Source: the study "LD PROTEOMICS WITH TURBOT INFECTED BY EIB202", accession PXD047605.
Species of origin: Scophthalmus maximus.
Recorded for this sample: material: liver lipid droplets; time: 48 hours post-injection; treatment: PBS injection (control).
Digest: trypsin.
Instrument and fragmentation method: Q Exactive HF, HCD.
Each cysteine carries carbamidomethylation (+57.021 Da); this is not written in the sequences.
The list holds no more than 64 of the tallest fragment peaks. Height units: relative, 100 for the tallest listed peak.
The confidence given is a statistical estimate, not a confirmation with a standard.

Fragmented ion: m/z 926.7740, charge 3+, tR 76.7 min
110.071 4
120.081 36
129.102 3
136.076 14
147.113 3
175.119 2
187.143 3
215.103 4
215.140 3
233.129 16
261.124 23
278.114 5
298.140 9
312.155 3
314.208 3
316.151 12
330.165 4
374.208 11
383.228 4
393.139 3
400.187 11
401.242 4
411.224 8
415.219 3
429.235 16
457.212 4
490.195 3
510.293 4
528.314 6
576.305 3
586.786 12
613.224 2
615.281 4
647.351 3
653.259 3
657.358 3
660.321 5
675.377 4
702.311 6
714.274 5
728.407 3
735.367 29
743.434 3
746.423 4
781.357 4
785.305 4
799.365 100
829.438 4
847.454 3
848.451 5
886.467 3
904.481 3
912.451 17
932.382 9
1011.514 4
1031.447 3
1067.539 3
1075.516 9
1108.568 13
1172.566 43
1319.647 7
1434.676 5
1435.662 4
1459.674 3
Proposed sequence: VDTIVFATGYNYDFPYLPSSAM(ox)YK
Posterior probability: 99%
PTMs: oxidation on M22 | Intensity explained: 88%
Annotation: 147.113: y1, 457.212: y3, 615.281: y5, 702.311: y6, 799.365: y7, 400.187: y7++, 912.451: y8, 1075.516: y9, 1172.566: y10, 586.786: y10++, 1319.647: y11, 660.321: y11++, 215.103: b2, 316.151: b3, 429.235: b4, 675.377: b6, 847.454: b8, 904.481: b9, 1067.539: b10, 1459.674: b13, 129.102: y1-H2O, 735.367: y7-CH4SO, 781.357: y7-H2O, 848.451: y8-CH4SO, 1011.514: y9-CH4SO, 1108.568: y10-CH4SO, 298.140: b3-H2O, 411.224: b4-H2O, 510.293: b5-H2O, 657.358: b6-H2O, 829.438: b8-H2O, 886.467: b9-H2O, 401.242: a4, 187.143: internal TI-CO, 215.140: internal TI, 233.129: internal PY-CO, 261.124: internal PY, 278.114: internal YN, 312.155: internal DTI-H2O, 314.208: internal TIV, 330.165: internal DTI, 374.208: internal PYL, 393.139: internal NYD, 490.195: internal PSSAM(ox), 653.259: internal PSSAM(ox)Y, 120.081: imm F, 136.076: imm Y